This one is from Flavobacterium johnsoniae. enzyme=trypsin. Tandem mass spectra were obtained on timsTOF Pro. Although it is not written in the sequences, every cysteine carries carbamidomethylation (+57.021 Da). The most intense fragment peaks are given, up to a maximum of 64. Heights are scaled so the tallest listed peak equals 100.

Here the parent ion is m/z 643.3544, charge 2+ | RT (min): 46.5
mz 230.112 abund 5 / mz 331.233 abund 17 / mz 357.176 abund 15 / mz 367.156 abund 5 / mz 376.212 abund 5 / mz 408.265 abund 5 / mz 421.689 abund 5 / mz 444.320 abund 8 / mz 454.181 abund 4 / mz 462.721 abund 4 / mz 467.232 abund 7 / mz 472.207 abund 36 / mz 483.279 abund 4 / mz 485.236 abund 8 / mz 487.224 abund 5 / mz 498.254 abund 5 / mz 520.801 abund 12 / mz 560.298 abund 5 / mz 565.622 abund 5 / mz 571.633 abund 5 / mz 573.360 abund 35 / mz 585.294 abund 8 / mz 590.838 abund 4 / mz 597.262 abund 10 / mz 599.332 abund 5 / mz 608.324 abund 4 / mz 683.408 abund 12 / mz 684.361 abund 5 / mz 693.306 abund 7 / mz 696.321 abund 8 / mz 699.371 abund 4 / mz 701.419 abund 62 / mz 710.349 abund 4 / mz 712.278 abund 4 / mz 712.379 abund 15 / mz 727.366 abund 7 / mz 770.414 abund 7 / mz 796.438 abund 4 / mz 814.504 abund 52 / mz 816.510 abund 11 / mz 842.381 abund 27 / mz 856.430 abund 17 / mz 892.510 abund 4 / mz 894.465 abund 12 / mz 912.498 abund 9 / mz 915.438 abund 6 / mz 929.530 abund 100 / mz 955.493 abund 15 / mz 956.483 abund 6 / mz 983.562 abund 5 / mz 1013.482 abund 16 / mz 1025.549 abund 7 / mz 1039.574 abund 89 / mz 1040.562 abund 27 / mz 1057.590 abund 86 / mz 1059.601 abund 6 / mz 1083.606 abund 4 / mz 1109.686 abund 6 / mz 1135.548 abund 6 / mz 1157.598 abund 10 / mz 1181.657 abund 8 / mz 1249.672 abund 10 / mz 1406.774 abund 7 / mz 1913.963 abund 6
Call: DLQDLQELIAK
Reliability: 0.99
Lower-ranked matches: n/a
PTMs: none; Elemental formula: C56H96N14O20; Monoisotopic mass: 1284.6925 Da; Mass error: +1.3 ppm; Intensity explained: 65%; Backbone bonds with an ion: 7 of 10; Order not fixed by the main ion series: D1-L2, I9-K11
Peak identities: 331.233 (y(3)), 357.176 (b(3)), 444.320 (y(4)), 472.207 (b(4)), 485.236 (int(QDLQ)), 573.360 (y(5)), 585.294 (b(5)), 683.408 (y(6)-H2O), 696.321 (b(6)-NH3), 701.419 (y(6)), 814.504 (y(7)), 842.381 (b(7)), 912.498 (y(8)-NH3), 929.530 (y(8)), 1039.574 (y(9)-H2O), 1040.562 (y(9)-NH3), 1057.590 (y(9))